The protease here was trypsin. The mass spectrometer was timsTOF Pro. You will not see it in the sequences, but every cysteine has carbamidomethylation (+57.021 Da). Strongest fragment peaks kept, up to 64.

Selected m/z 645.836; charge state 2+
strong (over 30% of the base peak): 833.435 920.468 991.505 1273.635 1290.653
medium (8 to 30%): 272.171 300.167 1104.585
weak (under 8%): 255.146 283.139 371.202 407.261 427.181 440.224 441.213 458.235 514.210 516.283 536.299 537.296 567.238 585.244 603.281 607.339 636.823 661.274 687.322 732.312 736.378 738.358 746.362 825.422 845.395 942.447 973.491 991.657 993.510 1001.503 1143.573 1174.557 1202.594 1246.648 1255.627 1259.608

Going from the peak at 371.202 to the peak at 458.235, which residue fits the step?
The peaks are 87.033 apart, matching serine (S) with residue mass 87.032.

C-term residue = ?
That is lysine (K).

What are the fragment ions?
m/z 407.26: y3
m/z 536.30: y4
m/z 607.34: y5
m/z 736.38: y6
m/z 833.44: y7
m/z 920.47: y8
m/z 991.51: y9
m/z 1104.59: y10
m/z 300.17: b2
m/z 371.20: b3
m/z 458.24: b4
m/z 973.49: y9-H2O
m/z 440.22: b4-H2O
m/z 272.17: a2
m/z 636.82: p-H2O^2+
m/z 1290.65: p
m/z 427.18: internal PEAE

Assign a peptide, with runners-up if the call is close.
WLASPEAEFLK (prob. 99%)